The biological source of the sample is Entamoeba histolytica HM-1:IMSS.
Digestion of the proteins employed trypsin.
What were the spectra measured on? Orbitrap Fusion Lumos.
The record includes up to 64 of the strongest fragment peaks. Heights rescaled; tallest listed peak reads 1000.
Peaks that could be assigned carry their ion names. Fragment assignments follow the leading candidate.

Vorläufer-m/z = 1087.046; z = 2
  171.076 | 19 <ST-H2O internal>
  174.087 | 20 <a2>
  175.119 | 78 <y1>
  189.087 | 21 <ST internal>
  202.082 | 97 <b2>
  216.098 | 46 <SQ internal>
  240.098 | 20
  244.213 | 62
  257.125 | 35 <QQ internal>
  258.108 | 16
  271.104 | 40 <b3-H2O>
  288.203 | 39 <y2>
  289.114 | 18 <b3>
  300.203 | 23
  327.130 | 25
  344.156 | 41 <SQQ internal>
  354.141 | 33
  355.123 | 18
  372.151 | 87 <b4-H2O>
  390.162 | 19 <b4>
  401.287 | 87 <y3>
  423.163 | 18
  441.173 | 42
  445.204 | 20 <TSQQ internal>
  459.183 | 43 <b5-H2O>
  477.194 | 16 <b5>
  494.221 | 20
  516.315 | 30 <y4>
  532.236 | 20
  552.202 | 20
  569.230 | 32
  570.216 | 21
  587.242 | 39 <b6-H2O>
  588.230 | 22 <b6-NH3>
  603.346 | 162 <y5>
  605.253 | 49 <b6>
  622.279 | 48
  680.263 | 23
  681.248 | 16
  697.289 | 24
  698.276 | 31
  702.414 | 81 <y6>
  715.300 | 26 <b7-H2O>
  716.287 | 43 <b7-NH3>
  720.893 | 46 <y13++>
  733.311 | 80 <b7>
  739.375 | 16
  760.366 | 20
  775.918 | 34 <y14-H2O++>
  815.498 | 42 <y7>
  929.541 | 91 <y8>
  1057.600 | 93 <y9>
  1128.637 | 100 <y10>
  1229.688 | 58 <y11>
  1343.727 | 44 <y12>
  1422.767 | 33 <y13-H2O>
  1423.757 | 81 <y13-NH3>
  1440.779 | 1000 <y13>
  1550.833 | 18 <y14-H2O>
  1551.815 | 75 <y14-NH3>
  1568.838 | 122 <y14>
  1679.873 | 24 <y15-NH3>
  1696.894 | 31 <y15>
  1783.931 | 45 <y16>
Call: NSSTSQQPNTAQNLVSDLLR
How sure: near certain
Lower-ranked matches: none found
Modified residues: none; Formula: C88H149N29O35; Share of listed intensity explained: 85%; Bond coverage: 18 of 19; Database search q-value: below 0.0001; Protein: Cell division cycle protein 48, putative (EHI_045120, C4LTC5); Location: 761-780; Residues whose order the peaks leave open: N1-S2